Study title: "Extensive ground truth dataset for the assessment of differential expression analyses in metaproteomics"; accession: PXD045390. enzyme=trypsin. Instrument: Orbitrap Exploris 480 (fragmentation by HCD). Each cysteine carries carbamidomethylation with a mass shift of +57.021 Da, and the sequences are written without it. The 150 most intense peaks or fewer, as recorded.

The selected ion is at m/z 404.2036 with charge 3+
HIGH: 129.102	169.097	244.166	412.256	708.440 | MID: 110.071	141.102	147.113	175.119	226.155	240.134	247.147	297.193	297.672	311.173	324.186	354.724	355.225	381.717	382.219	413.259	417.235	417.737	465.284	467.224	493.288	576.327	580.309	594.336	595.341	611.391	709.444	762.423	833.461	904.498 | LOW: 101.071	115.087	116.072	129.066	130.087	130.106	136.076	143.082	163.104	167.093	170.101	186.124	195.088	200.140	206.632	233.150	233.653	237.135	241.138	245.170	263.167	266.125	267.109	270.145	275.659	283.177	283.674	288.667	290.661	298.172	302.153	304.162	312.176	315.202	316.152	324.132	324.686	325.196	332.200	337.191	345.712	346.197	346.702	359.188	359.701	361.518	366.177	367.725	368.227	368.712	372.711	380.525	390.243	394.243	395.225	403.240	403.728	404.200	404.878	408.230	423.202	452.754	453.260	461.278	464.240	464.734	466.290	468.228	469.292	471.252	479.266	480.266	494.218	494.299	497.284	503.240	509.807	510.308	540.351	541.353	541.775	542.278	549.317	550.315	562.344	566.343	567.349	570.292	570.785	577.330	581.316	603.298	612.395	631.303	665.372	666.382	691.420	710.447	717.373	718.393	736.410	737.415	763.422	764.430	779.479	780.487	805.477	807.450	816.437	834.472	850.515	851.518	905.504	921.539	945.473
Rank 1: AGHEVHLYER - probable, 90%
Chemical formula: C53H79N17O16
Calculated mass: 1209.5891 Da
Bonds covered: 9 of 9
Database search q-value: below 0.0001
Observed mass: 1209.589 Da
Residues whose order the peaks leave open: none
Fragment assignments:
- immonium H, 110.071
- y3, 467.224
- y4, 580.309
- y1, 175.119
- b6, 631.303
- y4 isotope, 581.316
- y3 isotope, 468.228
- b6++, 316.152
- a2, 101.071
- y9+++, 380.525
- b2, 129.066
- y7, 945.473
- y5++, 359.188
- b3, 266.125
- y2, 304.162
- y5, 717.373
- immonium Y, 136.076
- y8++, 541.775
- y6, 816.437
- y8+++, 361.518
- y9++, 570.292
- y4++, 290.661
- y7-H2O++, 464.240
- y8++ isotope, 542.278
- a6, 603.298
- y7-NH3++, 464.734